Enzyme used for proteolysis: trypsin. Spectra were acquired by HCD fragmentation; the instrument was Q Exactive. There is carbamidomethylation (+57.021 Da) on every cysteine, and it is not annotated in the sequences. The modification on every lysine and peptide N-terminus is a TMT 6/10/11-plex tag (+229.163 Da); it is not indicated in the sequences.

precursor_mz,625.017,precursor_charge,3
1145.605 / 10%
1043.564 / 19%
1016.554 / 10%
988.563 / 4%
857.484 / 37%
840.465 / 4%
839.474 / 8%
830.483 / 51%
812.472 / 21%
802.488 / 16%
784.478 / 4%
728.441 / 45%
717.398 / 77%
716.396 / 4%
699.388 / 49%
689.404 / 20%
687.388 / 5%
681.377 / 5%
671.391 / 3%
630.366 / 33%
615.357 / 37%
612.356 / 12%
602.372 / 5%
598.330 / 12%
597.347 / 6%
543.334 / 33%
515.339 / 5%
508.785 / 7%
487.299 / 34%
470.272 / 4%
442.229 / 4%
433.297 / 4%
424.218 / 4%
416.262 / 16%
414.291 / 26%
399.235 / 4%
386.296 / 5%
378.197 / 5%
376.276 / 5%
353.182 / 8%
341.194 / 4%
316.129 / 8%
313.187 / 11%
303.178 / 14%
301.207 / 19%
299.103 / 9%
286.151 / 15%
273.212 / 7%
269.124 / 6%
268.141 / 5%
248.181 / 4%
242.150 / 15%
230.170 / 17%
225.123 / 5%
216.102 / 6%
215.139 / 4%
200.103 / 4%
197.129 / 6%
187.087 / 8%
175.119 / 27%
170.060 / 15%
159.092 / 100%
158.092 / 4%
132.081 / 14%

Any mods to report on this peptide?
None to report.

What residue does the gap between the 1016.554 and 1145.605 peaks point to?
Gap 129.051: glutamate (E), residue mass 129.043.

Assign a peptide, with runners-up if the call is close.
ALESSLWELQALQR
Confidence: confident
Could also be: none in contention

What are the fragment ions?
158.092 -> y1-NH3, 159.092 -> imm W, 175.119 -> y1, 200.103 -> int(QA), 230.170 -> intact tag, 242.150 -> int(LQ), 273.212 -> a1, 286.151 -> y2-NH3, 301.207 -> b1, 303.178 -> y2, 313.187 -> int(LQA), 316.129 -> int(WE), 386.296 -> a2, 399.235 -> y3-NH3, 414.291 -> b2, 416.262 -> y3, 442.229 -> int(ELQA), 470.272 -> y4-NH3, 487.299 -> y4, 515.339 -> a3, 543.334 -> b3, 598.330 -> y5-NH3, 602.372 -> a4, 612.356 -> b4-H2O, 615.357 -> y5, 630.366 -> b4, 689.404 -> a5, 699.388 -> b5-H2O, 717.398 -> b5, 728.441 -> y6, 802.488 -> a6, 812.472 -> b6-H2O, 830.483 -> b6, 839.474 -> y7-H2O, 840.465 -> y7-NH3, 857.484 -> y7, 988.563 -> a7, 1016.554 -> b7, 1043.564 -> y8, 1145.605 -> b8